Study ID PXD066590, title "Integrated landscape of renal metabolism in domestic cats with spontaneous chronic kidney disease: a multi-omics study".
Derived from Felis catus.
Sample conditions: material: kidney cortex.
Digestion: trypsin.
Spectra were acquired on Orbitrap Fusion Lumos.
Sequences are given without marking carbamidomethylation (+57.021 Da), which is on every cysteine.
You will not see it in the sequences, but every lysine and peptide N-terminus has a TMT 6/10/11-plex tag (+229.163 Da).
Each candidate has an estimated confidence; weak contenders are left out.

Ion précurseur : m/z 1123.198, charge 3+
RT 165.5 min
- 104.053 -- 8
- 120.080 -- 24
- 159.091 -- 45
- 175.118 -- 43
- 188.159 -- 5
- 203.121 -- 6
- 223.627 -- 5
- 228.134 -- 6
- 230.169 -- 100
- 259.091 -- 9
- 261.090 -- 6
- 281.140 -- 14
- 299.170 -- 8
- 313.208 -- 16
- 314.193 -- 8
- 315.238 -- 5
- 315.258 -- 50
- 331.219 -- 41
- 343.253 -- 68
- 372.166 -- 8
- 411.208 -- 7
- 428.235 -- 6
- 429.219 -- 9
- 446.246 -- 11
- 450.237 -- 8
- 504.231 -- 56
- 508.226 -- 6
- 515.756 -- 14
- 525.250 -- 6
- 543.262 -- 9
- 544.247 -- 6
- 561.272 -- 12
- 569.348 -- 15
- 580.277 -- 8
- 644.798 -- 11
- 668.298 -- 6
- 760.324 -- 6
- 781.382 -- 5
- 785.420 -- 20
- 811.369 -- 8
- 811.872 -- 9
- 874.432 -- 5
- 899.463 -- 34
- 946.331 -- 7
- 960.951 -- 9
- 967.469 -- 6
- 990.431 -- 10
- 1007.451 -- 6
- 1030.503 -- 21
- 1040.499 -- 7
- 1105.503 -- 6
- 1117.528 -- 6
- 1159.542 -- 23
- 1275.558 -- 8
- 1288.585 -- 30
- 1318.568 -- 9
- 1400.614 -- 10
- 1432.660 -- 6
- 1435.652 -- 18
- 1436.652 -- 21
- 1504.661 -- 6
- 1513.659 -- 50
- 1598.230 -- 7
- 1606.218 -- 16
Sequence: LPESENMEEFWANLIGGVDMVTDDDRR (confidence 99%)
PTMs: only the fixed ones; Monoisotopic mass: 3366.5699 Da; Intensity explained: 78%; Backbone bonds with an ion: 15 of 26; Protein's organism: Felis catus; Order taken from the database: P2-E3, S4-E5, W11-N13, G16-D19, M20-D23
Explained peaks: 104.053 = immonium M, 120.080 = immonium F, 159.091 = immonium W, 175.118 = y1, 223.627 = y3++, 228.134 = internal-NL, 230.169 = tag ion, 259.091 = internal-EE, 261.090 = internal-ME, 281.140 = y4++, 299.170 = internal-ANL, 313.208 = y2-H2O, 314.193 = y2-NH3, 315.258 = a1, 331.219 = y2, 343.253 = b1, 372.166 = internal-WAN, 428.235 = y3-H2O, 429.219 = y3-NH3, 446.246 = y3, 504.231 = y8++, 543.262 = y4-H2O, 544.247 = y4-NH3, 561.272 = y4, 569.348 = b3, 668.298 = y12++, 760.324 = y6-NH3, 781.382 = y14++, 785.420 = b5, 899.463 = b6, 990.431 = y8-NH3, 1007.451 = y8, 1030.503 = b7, 1040.499 = y18++, 1117.528 = parent-NH3+++, 1159.542 = b8, 1288.585 = b9, 1318.568 = y12-NH3, 1435.652 = b10, 1436.652 = b10 13C, 1504.661 = y26-NH3++